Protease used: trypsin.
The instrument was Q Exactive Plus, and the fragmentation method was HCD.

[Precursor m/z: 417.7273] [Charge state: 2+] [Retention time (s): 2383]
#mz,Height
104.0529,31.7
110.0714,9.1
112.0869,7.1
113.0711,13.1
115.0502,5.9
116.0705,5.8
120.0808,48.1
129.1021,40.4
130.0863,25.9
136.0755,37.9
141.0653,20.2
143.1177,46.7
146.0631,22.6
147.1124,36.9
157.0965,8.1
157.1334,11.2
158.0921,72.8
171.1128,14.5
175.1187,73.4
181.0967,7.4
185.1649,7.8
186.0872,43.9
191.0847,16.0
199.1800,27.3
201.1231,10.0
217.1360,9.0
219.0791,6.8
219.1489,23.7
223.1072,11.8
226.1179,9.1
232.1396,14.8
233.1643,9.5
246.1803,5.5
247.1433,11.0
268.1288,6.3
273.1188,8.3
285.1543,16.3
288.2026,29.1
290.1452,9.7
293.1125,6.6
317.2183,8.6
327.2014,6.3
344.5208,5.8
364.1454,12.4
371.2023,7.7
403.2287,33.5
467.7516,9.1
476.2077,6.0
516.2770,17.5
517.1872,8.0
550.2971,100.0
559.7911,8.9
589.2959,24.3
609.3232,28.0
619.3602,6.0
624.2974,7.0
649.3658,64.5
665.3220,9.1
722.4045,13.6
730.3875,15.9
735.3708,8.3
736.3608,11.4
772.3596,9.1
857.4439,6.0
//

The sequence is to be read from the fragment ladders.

Precursor record: m/z 417.7273 | charge 2+ | neutral mass 833.440 Da.

Start at 19.018 (water plus a proton) and follow the y series from the C-terminus:
y1 175.1187: +156.1009 = R
y2 290.1452: +115.0265 = D
y3 403.2287: +113.0835 = L/I
y4 550.2971: +147.0684 = F
y5 649.3658: +99.0687 = V
Remainder from the last y ion to MH+: 185.08 = maybe A + N, or G + Q; order not shown

b series (read from the N-terminus; start 1.007, a proton):
b2 186.0872: +185.0799 = maybe A + N, or G + Q; order not shown
b3 285.1543: +99.0671 = V

These singly charged ions give only part of the sequence: {185.0799}VFLDR. L is written for L/I.

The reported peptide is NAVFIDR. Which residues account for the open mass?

The gap of 185.0799 is NA, calculated 185.080.
Calculated mass 833.440 Da; observed 833.440 Da.

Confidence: near certain
Peaks accounted for:
112.09,Imm-R-NH3
120.08,Imm-F
158.09,a2
175.12,y1
186.09,b2
268.13,b3-NH3
273.12,y2-NH3
285.15,b3
290.15,y2
403.23,y3
550.30,y4
649.37,y5